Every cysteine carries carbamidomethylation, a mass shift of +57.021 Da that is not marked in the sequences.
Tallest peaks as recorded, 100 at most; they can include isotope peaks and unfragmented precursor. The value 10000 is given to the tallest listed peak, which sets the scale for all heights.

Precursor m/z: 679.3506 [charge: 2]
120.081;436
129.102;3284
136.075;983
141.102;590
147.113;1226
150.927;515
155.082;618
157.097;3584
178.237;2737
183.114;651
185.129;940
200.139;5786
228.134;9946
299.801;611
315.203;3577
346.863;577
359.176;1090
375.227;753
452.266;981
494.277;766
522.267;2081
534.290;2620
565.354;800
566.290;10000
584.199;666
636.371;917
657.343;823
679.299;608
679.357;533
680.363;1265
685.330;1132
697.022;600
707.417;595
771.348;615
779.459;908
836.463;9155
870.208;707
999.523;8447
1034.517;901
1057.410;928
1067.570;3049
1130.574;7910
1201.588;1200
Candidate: (carb)-LAMYGVDLHPAK
Confidence: 85%
Mods: carbamylation on the N-terminus | Chemical formula: C61H96N16O17S | Monoisotopic mass: 1356.6860 Da | Precursor error: +0.5 ppm | Bond coverage: 8 of 11 | Neutral mass: 1356.687 Da
Fragment matches: 228.134 b2, 836.463 y8, 999.523 y9, 1130.574 y10, 200.139 a2, 157.097 b1, 315.203 y3, 129.102 a1, 147.113 y1, 359.176 b3, 136.075 Imm-Y, 452.266 y4, 565.354 y5, 679.357 precursor 2+

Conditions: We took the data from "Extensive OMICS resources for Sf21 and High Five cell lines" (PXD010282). The study covers Spodoptera frugiperda and Trichoplusia ni. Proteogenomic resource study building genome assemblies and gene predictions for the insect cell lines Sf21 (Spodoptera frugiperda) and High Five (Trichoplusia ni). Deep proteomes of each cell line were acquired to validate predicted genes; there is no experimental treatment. Conditions of this sample: strain: High Five; material: cells; extract: tryptic peptides, high pH reversed-phase prefractionated; method: MaxQuant Andromeda peak list, HCD FTMS. Protein digestion was performed with trypsin. Fragments with a clear isotope pattern were recalculated as singly charged ions.